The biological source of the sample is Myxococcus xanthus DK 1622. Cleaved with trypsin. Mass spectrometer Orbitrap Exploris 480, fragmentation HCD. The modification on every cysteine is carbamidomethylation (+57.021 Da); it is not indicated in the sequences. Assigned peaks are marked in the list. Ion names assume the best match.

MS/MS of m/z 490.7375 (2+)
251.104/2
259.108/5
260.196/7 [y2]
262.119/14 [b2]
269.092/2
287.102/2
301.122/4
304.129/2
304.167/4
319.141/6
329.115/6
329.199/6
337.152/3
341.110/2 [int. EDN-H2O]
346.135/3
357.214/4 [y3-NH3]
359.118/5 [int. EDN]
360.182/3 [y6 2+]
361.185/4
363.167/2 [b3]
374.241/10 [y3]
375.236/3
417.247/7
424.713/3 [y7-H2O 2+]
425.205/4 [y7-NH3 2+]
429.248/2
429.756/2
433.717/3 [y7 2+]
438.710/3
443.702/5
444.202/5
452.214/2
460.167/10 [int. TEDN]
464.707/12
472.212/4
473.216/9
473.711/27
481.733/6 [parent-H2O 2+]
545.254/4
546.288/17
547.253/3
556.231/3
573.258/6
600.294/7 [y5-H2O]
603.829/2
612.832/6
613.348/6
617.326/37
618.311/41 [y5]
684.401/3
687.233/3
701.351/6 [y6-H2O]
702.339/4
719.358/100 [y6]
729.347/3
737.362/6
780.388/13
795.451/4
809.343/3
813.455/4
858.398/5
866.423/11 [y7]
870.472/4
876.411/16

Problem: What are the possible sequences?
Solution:
- NFTEDNIK (0.95)

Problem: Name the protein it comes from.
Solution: PrkA protein (prkA, Q1D060), residues 437 to 444.

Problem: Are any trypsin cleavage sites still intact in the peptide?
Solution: None.